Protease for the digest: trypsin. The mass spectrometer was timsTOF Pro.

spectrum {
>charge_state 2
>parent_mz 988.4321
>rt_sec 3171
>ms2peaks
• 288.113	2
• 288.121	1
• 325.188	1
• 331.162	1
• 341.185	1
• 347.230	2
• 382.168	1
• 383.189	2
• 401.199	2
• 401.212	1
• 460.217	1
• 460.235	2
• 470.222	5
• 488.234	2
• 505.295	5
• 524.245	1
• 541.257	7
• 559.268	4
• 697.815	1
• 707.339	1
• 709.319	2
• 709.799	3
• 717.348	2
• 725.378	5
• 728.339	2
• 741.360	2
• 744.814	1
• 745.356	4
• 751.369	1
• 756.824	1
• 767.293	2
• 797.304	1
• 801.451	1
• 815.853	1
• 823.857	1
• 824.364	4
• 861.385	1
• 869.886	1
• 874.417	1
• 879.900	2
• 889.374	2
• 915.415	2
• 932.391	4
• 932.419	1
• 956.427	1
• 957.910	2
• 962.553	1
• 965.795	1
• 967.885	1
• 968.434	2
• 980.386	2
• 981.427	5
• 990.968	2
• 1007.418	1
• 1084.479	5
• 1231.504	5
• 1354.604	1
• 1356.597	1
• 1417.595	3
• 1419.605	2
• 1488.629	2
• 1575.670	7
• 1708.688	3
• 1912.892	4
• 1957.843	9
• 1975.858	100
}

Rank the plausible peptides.
LSEASAWM(+15.99)DEDGYSAVTK
Match confidence: 99%
Alternatives: -

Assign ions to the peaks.
ion	m/z
p	1975.858
b6-H2O	541.257
y14	1575.670
y11	1231.504
y10	1084.479
b5-H2O	470.222
y5	505.295
y7	725.378
b7	745.356
b6	559.268
y12	1417.595
y3	347.230
b4	401.199
b5	488.234
y13	1488.629
b4-H2O	383.189
p-CH4SO(2+)	956.427
b9	1007.418
y13(2+)	744.814
internal-SEA	288.121
y15(2+)	823.857